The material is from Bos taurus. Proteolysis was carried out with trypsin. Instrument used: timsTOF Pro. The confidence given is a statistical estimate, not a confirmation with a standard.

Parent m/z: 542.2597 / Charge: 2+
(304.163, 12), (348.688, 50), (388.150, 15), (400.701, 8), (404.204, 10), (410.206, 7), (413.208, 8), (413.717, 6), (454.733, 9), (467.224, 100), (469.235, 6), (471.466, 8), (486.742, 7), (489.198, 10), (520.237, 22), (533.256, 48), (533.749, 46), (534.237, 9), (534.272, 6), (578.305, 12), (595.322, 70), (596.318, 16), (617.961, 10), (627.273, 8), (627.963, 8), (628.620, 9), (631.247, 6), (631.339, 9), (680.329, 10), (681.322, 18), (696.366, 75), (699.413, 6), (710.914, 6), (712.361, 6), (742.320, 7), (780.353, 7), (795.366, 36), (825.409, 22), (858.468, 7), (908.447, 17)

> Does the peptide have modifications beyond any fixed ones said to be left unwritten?
Yes, as follows: cyclisation to pyroglutamate on the N-terminus.

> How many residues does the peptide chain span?
It contains 8 residues.

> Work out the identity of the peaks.
304.163 is y2 | 467.224 is y3 | 595.322 is y4 | 696.366 is y5 | 348.688 is y5^2 | 825.409 is y6 | 413.208 is y6^2 | 486.742 is y7^2 | 388.150 is b3 | 489.198 is b4 | 780.353 is b6 | 404.204 is y6-H2O^2 | 533.256 is parent-H2O^2 | 533.749 is parent-NH3^2

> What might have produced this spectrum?
[Gln->pyro-Glu]-QFETKYER - 0.99

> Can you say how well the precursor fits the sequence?
The m/z calculates to 542.2589, so the error is +1.5 ppm.

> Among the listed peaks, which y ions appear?
y2, y3, y4, y5, y6 and y7.